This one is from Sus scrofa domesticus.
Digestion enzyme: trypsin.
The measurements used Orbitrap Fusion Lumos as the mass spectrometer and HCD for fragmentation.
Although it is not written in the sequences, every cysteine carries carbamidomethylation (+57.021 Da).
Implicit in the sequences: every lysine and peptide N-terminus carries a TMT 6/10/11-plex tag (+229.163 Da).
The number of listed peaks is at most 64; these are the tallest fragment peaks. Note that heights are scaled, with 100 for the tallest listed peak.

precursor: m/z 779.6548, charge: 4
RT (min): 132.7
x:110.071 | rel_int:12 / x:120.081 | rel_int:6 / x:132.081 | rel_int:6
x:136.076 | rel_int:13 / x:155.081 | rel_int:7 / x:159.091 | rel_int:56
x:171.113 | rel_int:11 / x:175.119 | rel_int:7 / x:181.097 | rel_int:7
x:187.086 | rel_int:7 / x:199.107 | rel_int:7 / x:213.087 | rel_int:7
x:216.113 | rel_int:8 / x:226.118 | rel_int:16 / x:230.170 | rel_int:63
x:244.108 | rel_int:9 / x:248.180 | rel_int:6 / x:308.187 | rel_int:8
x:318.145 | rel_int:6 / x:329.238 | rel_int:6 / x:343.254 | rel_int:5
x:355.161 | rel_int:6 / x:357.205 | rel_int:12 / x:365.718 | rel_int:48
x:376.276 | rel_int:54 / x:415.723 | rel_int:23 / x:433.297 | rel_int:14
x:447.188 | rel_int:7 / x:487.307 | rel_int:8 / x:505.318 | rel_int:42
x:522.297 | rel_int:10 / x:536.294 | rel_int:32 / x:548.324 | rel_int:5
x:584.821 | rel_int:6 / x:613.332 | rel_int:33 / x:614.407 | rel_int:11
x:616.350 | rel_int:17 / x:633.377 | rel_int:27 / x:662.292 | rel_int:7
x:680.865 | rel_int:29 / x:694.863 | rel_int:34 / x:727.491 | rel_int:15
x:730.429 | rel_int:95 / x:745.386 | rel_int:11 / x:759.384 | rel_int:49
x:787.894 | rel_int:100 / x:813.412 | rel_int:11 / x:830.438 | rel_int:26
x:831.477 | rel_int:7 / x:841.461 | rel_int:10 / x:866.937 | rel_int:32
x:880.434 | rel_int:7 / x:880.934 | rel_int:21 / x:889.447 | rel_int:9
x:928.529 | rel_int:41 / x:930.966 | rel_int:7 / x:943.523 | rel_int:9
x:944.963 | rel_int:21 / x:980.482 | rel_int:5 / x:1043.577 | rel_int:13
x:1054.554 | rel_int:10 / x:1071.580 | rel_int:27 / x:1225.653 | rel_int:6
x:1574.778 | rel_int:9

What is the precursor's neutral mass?
(m/z − 1.00728) × 4 = 3114.590 Da.

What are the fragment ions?
136.076 [imm. Y], 155.081 [int(PG)], 159.091 [imm. W], 171.113 [int(PT-CO)], 181.097 [int(PT-H2O)], 199.107 [int(PT)], 213.087 [int(PD)], 216.113 [int(GW-CO)], 226.118 [int(QP)], 230.170 [whole tag], 244.108 [int(GW)], 308.187 [y3-H2O^2], 318.145 [int(PGY)], 355.161 [int(PQE)], 357.205 [y4-NH3^2], 365.718 [y4^2], 376.276 [y1], 415.723 [b5^2], 447.188 [int(PGYE)], 487.307 [y2-H2O], 505.318 [y2], 536.294 [b7^2], 584.821 [b8^2], 613.332 [b9^2], 616.350 [y3-NH3], 633.377 [y3], 694.863 [b10^2], 730.429 [y4], 759.384 [b11^2], 787.894 [b12^2], 813.412 [b5-NH3], 830.438 [b5], 831.477 [y5], 880.934 [b13^2], 928.529 [y6], 943.523 [b6], 944.963 [b14^2], 980.482 [b15^2], 1054.554 [b7-NH3], 1071.580 [b7], 1225.653 [b9], 1574.778 [b12]

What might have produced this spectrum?
MTRPDLQPGYEGWQALDPTPQEK [firm]

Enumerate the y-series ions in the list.
y1, y2, y3, y4, y5 and y6.

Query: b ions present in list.
b5, b6, b7, b8, b9, b10, b11, b12, b13, b14 and b15.